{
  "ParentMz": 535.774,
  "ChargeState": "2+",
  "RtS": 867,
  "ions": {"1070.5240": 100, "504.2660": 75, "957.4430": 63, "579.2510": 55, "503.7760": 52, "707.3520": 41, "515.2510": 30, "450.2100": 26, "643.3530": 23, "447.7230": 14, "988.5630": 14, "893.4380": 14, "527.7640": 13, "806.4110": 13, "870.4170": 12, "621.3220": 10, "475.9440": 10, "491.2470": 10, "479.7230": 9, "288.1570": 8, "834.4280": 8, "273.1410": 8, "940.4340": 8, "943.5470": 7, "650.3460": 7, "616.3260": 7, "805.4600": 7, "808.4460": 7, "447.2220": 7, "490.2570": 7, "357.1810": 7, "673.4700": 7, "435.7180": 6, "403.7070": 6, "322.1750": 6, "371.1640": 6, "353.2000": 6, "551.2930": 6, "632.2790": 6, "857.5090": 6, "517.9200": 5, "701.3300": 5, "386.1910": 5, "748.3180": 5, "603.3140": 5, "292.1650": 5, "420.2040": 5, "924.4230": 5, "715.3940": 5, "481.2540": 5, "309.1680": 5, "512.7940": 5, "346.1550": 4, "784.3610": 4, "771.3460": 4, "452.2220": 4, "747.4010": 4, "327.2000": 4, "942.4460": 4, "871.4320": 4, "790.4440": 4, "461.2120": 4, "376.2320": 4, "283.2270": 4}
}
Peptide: LSYKEAM[Oxidation]GR - strong
Modifications: oxidation on M7; Monoisotopic mass: 1069.5226 Da; Bond coverage: 6 of 8; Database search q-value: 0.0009; Protein: Envoplakin (EVPL, Q92817); Location: 1991-1999; Measured neutral mass: 1069.533 Da; Order not shown by the fragments: A6-M7, G8-R9
Assignments:
420.2040,b7++
435.7180,y7++
450.2100,y4+
579.2510,y5+
603.3140,b5-H2O+
621.3220,b5+
643.3530,y6-CH4SO+
707.3520,y6+
806.4110,y7-CH4SO+
870.4170,y7+
940.4340,y8-NH3+
957.4430,y8+
1070.5240,precursor+

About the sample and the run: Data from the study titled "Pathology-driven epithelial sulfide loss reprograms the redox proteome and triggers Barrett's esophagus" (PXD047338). organism=Homo sapiens. Sample details: material: esophageal biopsy. Proteins were cut into peptides with trypsin. The instrument used was timsTOF Pro 2.